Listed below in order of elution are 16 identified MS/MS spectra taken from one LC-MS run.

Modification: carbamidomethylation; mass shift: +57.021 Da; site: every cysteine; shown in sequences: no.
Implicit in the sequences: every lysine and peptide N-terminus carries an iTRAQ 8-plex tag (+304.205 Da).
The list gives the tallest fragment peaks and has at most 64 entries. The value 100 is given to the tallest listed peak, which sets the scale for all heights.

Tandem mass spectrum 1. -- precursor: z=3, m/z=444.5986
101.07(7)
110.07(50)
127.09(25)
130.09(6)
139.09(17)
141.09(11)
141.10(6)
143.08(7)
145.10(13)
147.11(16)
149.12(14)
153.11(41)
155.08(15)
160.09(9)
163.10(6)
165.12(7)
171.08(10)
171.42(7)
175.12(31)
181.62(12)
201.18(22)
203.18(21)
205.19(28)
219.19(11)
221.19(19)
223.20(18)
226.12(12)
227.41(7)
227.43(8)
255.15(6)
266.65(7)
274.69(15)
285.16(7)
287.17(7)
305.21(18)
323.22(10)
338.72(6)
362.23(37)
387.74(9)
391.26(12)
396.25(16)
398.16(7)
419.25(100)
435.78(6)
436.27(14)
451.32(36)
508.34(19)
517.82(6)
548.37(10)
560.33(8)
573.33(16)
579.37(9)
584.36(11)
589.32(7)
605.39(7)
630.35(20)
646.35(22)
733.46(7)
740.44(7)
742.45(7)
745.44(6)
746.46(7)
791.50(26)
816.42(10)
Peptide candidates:
1. GGPGGPGPK - almost certain, 99%
Peak annotations: 451.32 is y1, 548.37 is y2, 274.69 is y2++, 605.39 is y3, 362.23 is b1, 419.25 is b2, 573.33 is b4, 630.35 is b5, 391.26 is a2, 305.21 is intact tag

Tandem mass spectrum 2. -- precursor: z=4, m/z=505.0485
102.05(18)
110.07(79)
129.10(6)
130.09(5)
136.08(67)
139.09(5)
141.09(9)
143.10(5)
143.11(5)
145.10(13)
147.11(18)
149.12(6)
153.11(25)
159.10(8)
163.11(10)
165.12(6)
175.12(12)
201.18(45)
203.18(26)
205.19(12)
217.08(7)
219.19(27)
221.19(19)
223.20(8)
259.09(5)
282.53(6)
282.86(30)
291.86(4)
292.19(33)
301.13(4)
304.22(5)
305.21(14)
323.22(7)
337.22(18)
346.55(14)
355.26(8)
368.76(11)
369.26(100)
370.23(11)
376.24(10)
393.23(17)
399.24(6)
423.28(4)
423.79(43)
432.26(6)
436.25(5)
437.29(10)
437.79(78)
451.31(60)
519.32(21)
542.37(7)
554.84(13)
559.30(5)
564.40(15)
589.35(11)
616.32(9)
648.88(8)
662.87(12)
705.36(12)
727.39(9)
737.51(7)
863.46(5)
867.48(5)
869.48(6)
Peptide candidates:
1. KHYASEEIK - almost certain, 99%
Peak annotations: 451.31 is y1, 564.40 is y2, 737.51 is b1, 369.26 is b1++, 437.79 is b2++, 292.19 is b2+++, 519.32 is b3++, 346.55 is b3+++, 554.84 is b4++, 370.23 is b4+++, 399.24 is b5+++, 662.87 is b6++, 727.39 is b7++, 589.35 is b5-H2O++, 217.08 is internal-SE, 301.13 is internal-HY, 102.05 is immonium E, 110.07 is immonium H, 136.08 is immonium Y, 305.21 is intact tag

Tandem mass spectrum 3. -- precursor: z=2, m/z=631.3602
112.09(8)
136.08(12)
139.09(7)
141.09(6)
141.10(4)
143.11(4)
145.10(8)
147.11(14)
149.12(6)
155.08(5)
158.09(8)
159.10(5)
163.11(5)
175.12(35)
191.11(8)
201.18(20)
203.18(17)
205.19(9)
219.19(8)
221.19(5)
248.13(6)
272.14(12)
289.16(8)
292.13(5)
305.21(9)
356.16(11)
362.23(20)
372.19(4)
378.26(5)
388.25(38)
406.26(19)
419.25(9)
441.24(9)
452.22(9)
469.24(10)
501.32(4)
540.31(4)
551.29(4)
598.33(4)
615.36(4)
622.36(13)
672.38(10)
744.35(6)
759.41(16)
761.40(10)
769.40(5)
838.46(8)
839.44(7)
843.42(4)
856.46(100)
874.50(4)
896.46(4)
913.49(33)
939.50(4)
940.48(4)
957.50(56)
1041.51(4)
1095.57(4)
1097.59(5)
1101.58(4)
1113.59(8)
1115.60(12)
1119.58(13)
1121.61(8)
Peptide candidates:
1. TPSGNLVNR - almost certain, 99%
Peak annotations: 175.12 is y1, 289.16 is y2, 501.32 is y4, 615.36 is y5, 672.38 is y6, 759.41 is y7, 856.46 is y8, 406.26 is b1, 761.40 is b5, 874.50 is b6, 158.09 is y1-NH3, 272.14 is y2-NH3, 598.33 is y5-NH3, 838.46 is y8-H2O, 839.44 is y8-NH3, 378.26 is a1, 622.36 is precursor-H2O++, 356.16 is internal-PSGN, 372.19 is internal-SGNL, 441.24 is internal-NLVN, 469.24 is internal-PSGNL, 112.09 is immonium R-NH3

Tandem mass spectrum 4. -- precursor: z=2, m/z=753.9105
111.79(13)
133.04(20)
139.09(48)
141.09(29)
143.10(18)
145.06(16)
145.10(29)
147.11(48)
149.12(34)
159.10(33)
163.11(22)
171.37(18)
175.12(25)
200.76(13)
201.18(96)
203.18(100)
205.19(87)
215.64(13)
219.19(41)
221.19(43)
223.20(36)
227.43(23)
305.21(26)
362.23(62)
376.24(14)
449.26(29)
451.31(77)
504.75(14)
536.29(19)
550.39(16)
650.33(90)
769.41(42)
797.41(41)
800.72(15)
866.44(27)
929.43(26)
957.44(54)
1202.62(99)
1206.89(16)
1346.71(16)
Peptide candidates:
1. GSSNFCVK - almost certain, 99%
Peak annotations: 451.31 is y1, 550.39 is y2, 362.23 is b1, 449.26 is b2, 536.29 is b3, 650.33 is b4, 797.41 is b5, 957.44 is b6, 769.41 is a5, 133.04 is immonium C(cam)

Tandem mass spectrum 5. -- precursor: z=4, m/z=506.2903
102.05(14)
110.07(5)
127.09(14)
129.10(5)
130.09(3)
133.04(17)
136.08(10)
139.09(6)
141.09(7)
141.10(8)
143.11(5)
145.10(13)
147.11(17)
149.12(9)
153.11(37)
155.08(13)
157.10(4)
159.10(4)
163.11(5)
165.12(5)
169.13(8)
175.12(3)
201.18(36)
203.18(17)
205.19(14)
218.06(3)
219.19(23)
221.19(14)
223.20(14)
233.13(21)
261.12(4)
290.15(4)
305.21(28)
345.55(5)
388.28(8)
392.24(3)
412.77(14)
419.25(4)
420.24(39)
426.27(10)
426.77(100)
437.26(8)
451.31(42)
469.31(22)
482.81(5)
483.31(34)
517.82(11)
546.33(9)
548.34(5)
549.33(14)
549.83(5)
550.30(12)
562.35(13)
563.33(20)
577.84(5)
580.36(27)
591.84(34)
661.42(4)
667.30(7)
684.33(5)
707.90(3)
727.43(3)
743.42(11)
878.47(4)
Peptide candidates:
1. DKLCGPYEK - almost certain, 99%
Peak annotations: 451.31 is y1, 580.36 is y2, 743.42 is y3, 420.24 is b1, 426.77 is b2++, 483.31 is b3++, 563.33 is b4++, 591.84 is b5++, 562.35 is y2-H2O, 392.24 is a1, 102.05 is immonium E, 133.04 is immonium C(cam), 136.08 is immonium Y, 305.21 is intact tag

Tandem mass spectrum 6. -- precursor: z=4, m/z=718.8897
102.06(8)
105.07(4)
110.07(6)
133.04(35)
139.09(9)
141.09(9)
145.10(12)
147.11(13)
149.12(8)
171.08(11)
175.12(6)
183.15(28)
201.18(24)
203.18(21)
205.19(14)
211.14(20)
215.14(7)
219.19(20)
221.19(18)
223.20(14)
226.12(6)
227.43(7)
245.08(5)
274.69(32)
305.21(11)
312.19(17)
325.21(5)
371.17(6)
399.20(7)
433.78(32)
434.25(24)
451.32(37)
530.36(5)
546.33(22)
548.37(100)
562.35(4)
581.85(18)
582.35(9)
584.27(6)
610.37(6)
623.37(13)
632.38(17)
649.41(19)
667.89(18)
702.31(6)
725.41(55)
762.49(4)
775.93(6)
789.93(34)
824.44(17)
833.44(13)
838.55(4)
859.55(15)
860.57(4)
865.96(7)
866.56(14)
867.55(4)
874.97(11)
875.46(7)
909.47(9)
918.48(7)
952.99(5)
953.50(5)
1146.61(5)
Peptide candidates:
1. EKPQATADESTSCPLTPK - almost certain, 99%
Peak annotations: 451.32 is y1, 548.37 is y2, 274.69 is y2++, 649.41 is y3, 325.21 is y3++, 762.49 is y4, 859.55 is y5, 434.25 is b1, 433.78 is b2++, 546.33 is b4++, 581.85 is b5++, 632.38 is b6++, 667.89 is b7++, 725.41 is b8++, 789.93 is b9++, 833.44 is b10++, 530.36 is y2-H2O, 623.37 is b6-H2O++, 824.44 is b10-H2O++, 918.48 is b12-H2O++, 838.55 is a2, 183.15 is internal-PL-CO, 211.14 is internal-PL, 215.14 is internal-LT, 226.12 is internal-PQ, 245.08 is internal-DE, 312.19 is internal-PLT, 371.17 is internal-CPL, 102.06 is immonium E, 133.04 is immonium C(cam), 305.21 is intact tag

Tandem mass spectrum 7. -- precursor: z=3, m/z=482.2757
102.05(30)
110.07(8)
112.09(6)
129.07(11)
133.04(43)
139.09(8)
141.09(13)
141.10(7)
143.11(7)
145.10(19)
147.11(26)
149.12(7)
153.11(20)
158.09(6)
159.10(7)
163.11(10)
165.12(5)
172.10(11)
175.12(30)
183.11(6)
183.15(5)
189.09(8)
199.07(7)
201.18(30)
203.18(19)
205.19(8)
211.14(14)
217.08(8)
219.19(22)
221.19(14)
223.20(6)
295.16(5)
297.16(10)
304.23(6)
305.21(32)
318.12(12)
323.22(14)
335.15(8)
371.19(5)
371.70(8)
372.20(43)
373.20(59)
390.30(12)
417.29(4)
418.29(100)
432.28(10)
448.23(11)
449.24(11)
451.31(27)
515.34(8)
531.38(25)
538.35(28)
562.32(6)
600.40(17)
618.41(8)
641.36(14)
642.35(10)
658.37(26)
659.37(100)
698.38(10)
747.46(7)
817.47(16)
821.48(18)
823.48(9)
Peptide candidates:
1. IISECSK - highly likely, 90%
Peak annotations: 451.31 is y1, 538.35 is y2, 698.38 is y3, 418.29 is b1, 531.38 is b2, 618.41 is b3, 747.46 is b4, 600.40 is b3-H2O, 390.30 is a1, 102.05 is immonium E, 133.04 is immonium C(cam), 305.21 is intact tag

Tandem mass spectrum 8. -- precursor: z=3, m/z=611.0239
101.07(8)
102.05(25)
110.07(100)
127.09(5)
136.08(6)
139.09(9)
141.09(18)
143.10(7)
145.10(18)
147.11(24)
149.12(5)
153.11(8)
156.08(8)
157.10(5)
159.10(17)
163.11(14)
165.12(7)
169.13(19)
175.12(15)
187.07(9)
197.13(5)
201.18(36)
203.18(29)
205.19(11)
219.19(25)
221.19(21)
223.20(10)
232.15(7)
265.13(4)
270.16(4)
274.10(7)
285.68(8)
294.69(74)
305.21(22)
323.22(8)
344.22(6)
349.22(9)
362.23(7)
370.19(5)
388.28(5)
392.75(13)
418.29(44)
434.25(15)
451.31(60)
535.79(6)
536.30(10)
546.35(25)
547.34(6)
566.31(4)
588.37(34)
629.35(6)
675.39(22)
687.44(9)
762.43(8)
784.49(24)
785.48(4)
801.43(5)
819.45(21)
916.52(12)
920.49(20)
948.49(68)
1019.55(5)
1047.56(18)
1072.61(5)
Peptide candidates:
1. LQESGEVPVHK - almost certain, 99%
Peak annotations: 451.31 is y1, 588.37 is y2, 294.69 is y2++, 687.44 is y3, 344.22 is y3++, 784.49 is y4, 392.75 is y4++, 418.29 is b1, 546.35 is b2, 675.39 is b3, 762.43 is b4, 819.45 is b5, 948.49 is b6, 1047.56 is b7, 801.43 is b5-H2O, 920.49 is a6, 169.13 is internal-VP-CO, 187.07 is internal-GE, 197.13 is internal-VP, 101.07 is immonium Q, 102.05 is immonium E, 110.07 is immonium H, 305.21 is intact tag

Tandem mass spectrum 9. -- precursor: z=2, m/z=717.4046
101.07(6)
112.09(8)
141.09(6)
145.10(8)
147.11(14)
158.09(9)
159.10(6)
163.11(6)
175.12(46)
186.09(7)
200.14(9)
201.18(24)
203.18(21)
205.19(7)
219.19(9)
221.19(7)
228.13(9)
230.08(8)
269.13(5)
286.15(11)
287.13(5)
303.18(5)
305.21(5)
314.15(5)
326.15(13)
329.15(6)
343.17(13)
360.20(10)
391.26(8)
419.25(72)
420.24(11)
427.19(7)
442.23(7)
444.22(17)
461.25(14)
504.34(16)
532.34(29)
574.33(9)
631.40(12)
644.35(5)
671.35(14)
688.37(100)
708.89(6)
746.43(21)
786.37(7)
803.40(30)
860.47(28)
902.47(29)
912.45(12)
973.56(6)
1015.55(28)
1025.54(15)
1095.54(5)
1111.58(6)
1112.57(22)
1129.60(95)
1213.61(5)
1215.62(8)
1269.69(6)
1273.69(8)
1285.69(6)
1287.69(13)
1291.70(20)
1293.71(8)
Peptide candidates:
1. NLVDNITGQR - almost certain, 99%
Peak annotations: 175.12 is y1, 303.18 is y2, 360.20 is y3, 461.25 is y4, 574.33 is y5, 688.37 is y6, 803.40 is y7, 902.47 is y8, 1015.55 is y9, 419.25 is b1, 532.34 is b2, 631.40 is b3, 746.43 is b4, 860.47 is b5, 973.56 is b6, 158.09 is y1-NH3, 286.15 is y2-NH3, 343.17 is y3-NH3, 444.22 is y4-NH3, 671.35 is y6-NH3, 786.37 is y7-NH3, 391.26 is a1, 504.34 is a2, 708.89 is precursor-NH3++, 186.09 is internal-GQ, 200.14 is internal-NI-CO, 228.13 is internal-NI, 230.08 is internal-DN, 269.13 is internal-TGQ-H2O, 287.13 is internal-TGQ, 329.15 is internal-VDN, 442.23 is internal-LVDN, 101.07 is immonium Q, 112.09 is immonium R-NH3

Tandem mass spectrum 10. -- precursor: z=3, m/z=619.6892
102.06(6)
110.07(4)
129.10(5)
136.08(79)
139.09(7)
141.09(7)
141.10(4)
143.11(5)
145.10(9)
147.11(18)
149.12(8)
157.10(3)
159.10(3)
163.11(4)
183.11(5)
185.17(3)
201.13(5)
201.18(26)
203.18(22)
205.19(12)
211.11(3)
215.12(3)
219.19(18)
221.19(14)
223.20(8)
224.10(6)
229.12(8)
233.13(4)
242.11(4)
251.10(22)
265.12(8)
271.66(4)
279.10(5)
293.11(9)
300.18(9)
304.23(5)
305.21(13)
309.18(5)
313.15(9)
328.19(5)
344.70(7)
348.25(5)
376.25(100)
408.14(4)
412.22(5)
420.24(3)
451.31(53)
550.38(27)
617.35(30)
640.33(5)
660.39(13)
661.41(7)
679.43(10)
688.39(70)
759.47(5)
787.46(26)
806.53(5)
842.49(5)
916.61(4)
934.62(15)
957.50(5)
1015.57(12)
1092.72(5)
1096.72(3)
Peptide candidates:
1. APSGAVLDYEVK - almost certain, 99%
Peak annotations: 451.31 is y1, 550.38 is y2, 679.43 is y3, 842.49 is y4, 957.50 is y5, 376.25 is b1, 617.35 is b4, 688.39 is b5, 787.46 is b6, 1015.57 is b8, 661.41 is y3-H2O, 348.25 is a1, 660.39 is a5, 759.47 is a6, 224.10 is internal-PSG-H2O, 229.12 is internal-LD, 242.11 is internal-PSG, 251.10 is internal-DY-CO, 265.12 is internal-YE-CO, 279.10 is internal-DY, 293.11 is internal-YE, 313.15 is internal-PSGA, 328.19 is internal-VLD, 408.14 is internal-DYE, 412.22 is internal-PSGAV, 102.06 is immonium E, 136.08 is immonium Y, 305.21 is intact tag

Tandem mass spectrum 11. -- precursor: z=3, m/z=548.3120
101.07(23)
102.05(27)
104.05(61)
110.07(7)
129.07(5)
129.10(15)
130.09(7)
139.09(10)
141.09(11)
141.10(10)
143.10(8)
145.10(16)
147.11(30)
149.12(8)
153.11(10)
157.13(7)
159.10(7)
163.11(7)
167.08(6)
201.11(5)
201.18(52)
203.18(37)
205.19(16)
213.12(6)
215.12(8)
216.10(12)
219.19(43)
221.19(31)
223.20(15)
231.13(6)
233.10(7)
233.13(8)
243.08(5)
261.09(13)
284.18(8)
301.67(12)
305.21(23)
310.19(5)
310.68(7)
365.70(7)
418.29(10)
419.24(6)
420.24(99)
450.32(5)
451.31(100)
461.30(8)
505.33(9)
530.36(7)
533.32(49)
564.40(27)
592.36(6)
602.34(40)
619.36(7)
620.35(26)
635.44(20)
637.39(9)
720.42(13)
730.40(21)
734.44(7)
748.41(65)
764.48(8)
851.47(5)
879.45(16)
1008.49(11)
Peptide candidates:
1. DLSQMEALK - almost certain, 99%
Peak annotations: 451.31 is y1, 564.40 is y2, 635.44 is y3, 764.48 is y4, 420.24 is b1, 533.32 is b2, 620.35 is b3, 748.41 is b4, 879.45 is b5, 1008.49 is b6, 602.34 is b3-H2O, 730.40 is b4-H2O, 505.33 is a2, 592.36 is a3, 720.42 is a4, 216.10 is internal-SQ, 261.09 is internal-ME, 101.07 is immonium Q, 102.05 is immonium E, 104.05 is immonium M, 305.21 is intact tag

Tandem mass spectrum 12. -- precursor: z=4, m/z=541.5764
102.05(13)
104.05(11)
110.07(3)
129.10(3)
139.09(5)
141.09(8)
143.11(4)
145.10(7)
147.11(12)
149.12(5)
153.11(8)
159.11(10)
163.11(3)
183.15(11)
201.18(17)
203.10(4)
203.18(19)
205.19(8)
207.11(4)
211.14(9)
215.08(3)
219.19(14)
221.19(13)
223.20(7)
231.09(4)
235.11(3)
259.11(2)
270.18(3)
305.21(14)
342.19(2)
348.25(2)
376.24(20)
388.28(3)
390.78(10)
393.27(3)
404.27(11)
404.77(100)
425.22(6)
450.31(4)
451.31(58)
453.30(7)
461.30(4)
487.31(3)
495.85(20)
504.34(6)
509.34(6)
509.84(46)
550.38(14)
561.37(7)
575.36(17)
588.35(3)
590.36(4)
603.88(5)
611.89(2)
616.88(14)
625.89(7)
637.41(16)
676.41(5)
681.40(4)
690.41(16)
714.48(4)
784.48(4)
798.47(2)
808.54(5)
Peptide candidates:
1. AKPLMTEFSVK - almost certain, 99%
Peak annotations: 451.31 is y1, 550.38 is y2, 637.41 is y3, 784.48 is y4, 376.24 is b1, 808.54 is b2, 404.77 is b2++, 453.30 is b3++, 509.84 is b4++, 575.36 is b5++, 625.89 is b6++, 690.41 is b7++, 616.88 is b6-H2O++, 681.40 is b7-H2O++, 348.25 is a1, 183.15 is internal-PL-CO, 203.10 is internal-TE-CO, 211.14 is internal-PL, 231.09 is internal-TE, 102.05 is immonium E, 104.05 is immonium M, 305.21 is intact tag

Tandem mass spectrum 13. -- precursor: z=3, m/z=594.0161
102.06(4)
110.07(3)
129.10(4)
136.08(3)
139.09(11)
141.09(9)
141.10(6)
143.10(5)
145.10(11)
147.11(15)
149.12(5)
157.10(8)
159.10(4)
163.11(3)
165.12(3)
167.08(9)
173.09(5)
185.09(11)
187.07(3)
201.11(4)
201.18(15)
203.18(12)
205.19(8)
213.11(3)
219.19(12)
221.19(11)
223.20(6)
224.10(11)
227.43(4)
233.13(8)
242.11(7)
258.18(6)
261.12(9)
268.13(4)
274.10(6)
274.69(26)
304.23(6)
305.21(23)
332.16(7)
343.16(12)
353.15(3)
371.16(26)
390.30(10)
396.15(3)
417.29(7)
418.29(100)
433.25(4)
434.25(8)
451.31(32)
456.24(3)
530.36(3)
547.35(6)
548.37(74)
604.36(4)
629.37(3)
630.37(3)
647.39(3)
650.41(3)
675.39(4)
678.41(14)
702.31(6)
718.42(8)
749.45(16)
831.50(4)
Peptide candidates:
1. IPYAPSGEIPK - almost certain, 98%
Peak annotations: 451.31 is y1, 548.37 is y2, 274.69 is y2++, 418.29 is b1, 678.41 is b3, 749.45 is b4, 530.36 is y2-H2O, 390.30 is a1, 650.41 is a3, 157.10 is internal-PS-CO, 167.08 is internal-PS-H2O, 185.09 is internal-PS, 187.07 is internal-GE, 224.10 is internal-PSG-H2O, 242.11 is internal-PSG, 261.12 is internal-PY, 332.16 is internal-PYA, 371.16 is internal-PSGE, 102.06 is immonium E, 136.08 is immonium Y, 305.21 is intact tag

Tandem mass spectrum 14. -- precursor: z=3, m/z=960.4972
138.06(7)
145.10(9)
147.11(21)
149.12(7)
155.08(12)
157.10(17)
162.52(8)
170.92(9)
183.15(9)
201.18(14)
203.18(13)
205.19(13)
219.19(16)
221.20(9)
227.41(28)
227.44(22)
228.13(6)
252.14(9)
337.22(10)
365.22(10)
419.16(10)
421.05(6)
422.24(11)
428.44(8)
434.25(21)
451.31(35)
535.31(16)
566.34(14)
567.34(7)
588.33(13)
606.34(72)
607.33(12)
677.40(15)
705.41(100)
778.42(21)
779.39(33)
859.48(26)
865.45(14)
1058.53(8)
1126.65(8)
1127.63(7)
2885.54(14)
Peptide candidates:
1. ETAVPGPLGIEDISPSM[Oxidation]SPDDK - highly likely, 90%
Peak annotations: 451.31 is y1, 566.34 is y2, 778.42 is y4, 865.45 is y5, 434.25 is b1, 535.31 is b2, 606.34 is b3, 705.41 is b4, 859.48 is b6, 1126.65 is b9, 588.33 is b3-H2O, 155.08 is internal-PG, 252.14 is internal-PGP, 365.22 is internal-PGPL, 422.24 is internal-PGPLG

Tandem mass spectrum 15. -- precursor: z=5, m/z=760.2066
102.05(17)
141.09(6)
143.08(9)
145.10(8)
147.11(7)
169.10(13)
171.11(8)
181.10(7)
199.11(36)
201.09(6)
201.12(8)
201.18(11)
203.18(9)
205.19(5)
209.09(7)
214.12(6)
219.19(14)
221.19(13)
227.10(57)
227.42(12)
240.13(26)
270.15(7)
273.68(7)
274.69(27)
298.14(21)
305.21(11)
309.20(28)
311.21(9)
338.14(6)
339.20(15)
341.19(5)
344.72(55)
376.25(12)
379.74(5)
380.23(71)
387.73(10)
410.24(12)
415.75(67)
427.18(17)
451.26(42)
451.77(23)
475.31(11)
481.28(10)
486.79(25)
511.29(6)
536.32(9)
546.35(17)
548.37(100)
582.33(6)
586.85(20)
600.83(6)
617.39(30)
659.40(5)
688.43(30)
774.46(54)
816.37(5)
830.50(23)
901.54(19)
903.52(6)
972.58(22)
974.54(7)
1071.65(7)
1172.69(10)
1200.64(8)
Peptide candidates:
1. AVAAAAAAAVTPAAVAAPTTTSAQEEPEAEPEPK - highly likely, 90%
Peak annotations: 548.37 is y2, 274.69 is y2++, 339.20 is y3++, 774.46 is y4, 387.73 is y4++, 903.52 is y5, 974.54 is y6, 1200.64 is y8, 600.83 is y8++, 376.25 is b1, 475.31 is b2, 546.35 is b3, 617.39 is b4, 688.43 is b5, 830.50 is b7, 901.54 is b8, 972.58 is b9, 1071.65 is b10, 1172.69 is b11, 659.40 is y3-H2O, 214.12 is internal-AAA, 240.13 is internal-PAA, 270.15 is internal-TPA, 298.14 is internal-PEA, 410.24 is internal-PAAVA, 427.18 is internal-EPEA, 481.28 is internal-PAAVAA, 102.05 is immonium E

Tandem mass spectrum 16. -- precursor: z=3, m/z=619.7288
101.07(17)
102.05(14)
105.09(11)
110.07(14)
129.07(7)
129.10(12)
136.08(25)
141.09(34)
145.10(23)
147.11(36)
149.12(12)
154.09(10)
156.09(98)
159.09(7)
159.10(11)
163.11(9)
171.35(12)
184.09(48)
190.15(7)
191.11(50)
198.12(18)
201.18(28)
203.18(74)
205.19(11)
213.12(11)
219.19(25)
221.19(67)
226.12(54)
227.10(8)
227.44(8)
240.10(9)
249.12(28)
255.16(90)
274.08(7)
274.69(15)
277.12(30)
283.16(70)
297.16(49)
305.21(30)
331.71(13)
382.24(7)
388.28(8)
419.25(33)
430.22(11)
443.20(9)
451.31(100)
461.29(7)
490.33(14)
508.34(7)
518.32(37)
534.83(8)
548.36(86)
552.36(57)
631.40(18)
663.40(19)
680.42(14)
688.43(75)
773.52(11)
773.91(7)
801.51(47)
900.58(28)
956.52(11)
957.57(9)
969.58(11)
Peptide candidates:
1. NVLGLVPQALPK - almost certain, 99%
Peak annotations: 451.31 is y1, 548.36 is y2, 274.69 is y2++, 419.25 is b1, 518.32 is b2, 631.40 is b3, 688.43 is b4, 801.51 is b5, 900.58 is b6, 490.33 is a2, 773.52 is a5, 297.16 is internal-PQA, 101.07 is immonium Q

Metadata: Organism of origin: Capra hircus. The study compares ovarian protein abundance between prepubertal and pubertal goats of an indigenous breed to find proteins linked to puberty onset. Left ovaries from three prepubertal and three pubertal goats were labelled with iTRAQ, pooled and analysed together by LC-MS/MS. Conditions of this sample: strain: Anhui white goat; material: ovary; itraq mix: prepubertal and pubertal ovaries. Protease: trypsin. Note that the instrument was Q Exactive HF.